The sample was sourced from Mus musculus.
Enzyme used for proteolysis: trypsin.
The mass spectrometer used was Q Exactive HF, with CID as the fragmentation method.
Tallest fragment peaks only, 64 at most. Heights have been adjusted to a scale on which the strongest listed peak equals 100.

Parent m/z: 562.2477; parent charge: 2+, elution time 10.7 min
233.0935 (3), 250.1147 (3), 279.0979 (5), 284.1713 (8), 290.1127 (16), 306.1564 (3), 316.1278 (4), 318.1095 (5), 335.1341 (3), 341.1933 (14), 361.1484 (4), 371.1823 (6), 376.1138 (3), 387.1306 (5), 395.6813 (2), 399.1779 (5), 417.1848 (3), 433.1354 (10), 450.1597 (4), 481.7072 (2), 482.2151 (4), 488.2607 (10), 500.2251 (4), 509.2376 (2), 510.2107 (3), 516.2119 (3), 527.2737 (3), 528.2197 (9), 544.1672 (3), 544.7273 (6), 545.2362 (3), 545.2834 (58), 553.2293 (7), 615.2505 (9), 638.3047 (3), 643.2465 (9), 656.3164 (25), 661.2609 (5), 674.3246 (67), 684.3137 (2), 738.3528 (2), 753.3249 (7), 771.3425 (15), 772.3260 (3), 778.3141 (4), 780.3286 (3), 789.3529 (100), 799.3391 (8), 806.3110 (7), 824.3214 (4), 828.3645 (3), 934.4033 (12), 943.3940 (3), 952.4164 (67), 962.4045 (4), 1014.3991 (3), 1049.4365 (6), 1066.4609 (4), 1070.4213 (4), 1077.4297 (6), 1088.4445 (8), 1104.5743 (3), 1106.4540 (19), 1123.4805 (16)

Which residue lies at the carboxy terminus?
That is lysine (K).

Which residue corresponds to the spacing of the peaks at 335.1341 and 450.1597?
The match is aspartate (D): gap 115.0256, residue mass 115.0269.

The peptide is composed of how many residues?
It has 10 residues.

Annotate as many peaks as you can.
{"y(2)": 284.17, "y(3)": 341.19, "y(4)": 488.26, "y(5)": 545.28, "y(6)": 674.32, "y(7)": 789.35, "y(8)": 952.42, "y(9)": 1066.46, "b(3)": 335.13, "b(4)": 450.16, "y(6)-H2O": 656.32, "y(7)-H2O": 771.34, "y(7)-NH3": 772.33, "y(8)-H2O": 934.40, "y(9)-NH3": 1049.44, "b(3)-NH3": 318.11, "b(4)-NH3": 433.14, "precursor": 1123.48, "int. YD": 279.10, "int. GFGH": 399.18}

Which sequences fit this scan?
#1 GNYDEGFGHK - 99%

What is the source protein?
LIM domain and actin-binding protein 1 (Lima1, Q9ERG0), residues 448 to 457; the same sequence is also encoded elsewhere (other genes: 1).

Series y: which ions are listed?
y2, y3, y4, y5, y6, y7, y8 and y9.

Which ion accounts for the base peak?
m/z 789.3529 is labelled y(7), which refers to the last 7 residues (DEGFGHK), charge 1+.

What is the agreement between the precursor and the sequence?
theoretical_mz=562.2438; error=+6.9 ppm.